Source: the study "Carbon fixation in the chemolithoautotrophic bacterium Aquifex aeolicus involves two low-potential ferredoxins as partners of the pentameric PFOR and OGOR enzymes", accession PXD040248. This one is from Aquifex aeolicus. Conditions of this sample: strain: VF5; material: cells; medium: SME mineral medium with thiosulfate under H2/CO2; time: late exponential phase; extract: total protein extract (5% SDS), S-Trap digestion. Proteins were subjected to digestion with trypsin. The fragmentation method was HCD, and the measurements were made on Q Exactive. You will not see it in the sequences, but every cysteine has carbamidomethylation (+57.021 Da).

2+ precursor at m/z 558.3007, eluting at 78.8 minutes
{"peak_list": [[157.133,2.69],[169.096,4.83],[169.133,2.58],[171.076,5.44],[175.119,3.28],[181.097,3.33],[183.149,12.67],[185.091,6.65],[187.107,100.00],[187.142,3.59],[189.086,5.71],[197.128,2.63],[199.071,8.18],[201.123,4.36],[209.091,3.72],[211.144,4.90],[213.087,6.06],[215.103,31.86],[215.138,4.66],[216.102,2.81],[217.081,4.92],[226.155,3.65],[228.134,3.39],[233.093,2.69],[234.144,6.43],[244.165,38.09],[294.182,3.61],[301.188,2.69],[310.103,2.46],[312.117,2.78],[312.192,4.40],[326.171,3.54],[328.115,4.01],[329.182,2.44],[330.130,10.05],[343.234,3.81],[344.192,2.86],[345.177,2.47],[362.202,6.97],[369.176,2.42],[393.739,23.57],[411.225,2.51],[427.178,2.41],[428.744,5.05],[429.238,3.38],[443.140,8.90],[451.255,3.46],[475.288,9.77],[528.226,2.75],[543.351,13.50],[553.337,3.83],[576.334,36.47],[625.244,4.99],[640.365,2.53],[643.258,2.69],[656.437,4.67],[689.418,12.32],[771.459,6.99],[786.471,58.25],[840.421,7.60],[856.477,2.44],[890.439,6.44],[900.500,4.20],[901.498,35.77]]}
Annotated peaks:
- 234.144: y2 +SK
- 362.202: y3 +Q
- 475.288: y4 +L
- 576.334: y5 +T
- 689.418: y6 +I
- 786.471: y7 +P
- 393.739: y7(2+)
- 901.498: y8 +D
- 451.255: y8(2+)
- 215.103: b2 +DV
- 330.130: b3 +D
- 427.178: b4 +P
- 344.192: y3-H2O
- 345.177: y3-NH3
- 312.117: b3-H2O
- 187.107: a2
- 183.149: internal-PI-CO
- 185.091: internal-DP-CO
- 187.142: internal-IT-CO
- 197.128: internal-IT-H2O
- 211.144: internal-PI
- 213.087: internal-DP
- 215.138: internal-IT
- 294.182: internal-PIT-H2O
- 312.192: internal-PIT
- 326.171: internal-DPI
- 329.182: internal-LQS
- 553.337: internal-PITLQ
- 640.365: internal-PITLQS
Proposed sequence: DVDPITLQSK - 0.99
Modifications: none
Precursor mass error: -0.1 ppm
Share of listed intensity explained: 68%
Bond coverage: 7 of 9
Protein match: Flavocytochrome C sulfide dehydrogenase (dhsU, O66598)
Position in protein: 312-321
Protein's organism: Aquifex aeolicus
Neutral mass: 1114.587 Da
Order not fixed by the main ion series: D1-V2, S9-K10